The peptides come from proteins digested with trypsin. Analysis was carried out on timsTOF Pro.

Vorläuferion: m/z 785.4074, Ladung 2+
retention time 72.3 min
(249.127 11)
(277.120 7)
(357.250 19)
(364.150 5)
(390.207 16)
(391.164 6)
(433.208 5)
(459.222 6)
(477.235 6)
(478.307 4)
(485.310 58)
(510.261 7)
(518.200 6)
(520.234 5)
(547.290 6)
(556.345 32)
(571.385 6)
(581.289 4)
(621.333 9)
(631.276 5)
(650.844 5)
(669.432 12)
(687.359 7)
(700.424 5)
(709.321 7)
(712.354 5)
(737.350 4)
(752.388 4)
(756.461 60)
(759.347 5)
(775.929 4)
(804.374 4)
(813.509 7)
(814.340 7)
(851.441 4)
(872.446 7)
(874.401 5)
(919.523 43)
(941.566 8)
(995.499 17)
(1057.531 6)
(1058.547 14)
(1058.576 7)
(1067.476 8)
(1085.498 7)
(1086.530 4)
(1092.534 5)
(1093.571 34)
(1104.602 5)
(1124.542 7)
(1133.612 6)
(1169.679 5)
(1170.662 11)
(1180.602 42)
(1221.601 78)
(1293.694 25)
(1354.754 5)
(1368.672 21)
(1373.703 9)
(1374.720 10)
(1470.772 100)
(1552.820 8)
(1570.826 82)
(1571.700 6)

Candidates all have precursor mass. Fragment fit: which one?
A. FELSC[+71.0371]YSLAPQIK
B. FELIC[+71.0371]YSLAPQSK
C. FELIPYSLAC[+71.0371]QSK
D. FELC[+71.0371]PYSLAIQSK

FELSC[+71.0371]YSLAPQIK (A). For the b and y ions, the match counts are 14 for A, 4 for B, 4 for C and 4 for D.

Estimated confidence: near certain
Assigned peaks: 249.127 a2, 277.120 b2, 390.207 b3, 459.222 b4-H2O, 477.235 b4, 485.310 y4, 547.290 y9^2, 556.345 y5, 669.432 y6, 756.461 y7, 814.340 b6, 919.523 y8, 1067.476 b9-H2O, 1085.498 b9, 1093.571 y9, 1180.602 y10, 1293.694 y11